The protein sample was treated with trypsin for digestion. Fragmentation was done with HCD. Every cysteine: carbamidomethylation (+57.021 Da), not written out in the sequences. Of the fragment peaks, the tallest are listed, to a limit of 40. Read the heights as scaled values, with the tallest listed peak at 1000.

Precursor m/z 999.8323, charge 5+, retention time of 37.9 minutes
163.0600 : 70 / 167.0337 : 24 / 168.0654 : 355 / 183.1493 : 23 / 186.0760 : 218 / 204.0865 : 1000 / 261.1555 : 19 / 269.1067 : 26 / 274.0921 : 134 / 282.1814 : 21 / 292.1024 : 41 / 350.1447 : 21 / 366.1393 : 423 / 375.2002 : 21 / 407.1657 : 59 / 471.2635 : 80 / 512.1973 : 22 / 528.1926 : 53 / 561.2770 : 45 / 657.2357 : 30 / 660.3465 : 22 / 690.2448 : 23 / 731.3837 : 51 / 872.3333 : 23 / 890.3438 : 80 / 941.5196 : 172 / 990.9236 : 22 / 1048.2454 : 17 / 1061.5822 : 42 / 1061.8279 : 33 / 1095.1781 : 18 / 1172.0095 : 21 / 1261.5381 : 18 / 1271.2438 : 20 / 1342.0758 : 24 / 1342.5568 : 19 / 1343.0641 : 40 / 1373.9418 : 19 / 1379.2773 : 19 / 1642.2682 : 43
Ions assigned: nothing assigned
Peptide call: no confident match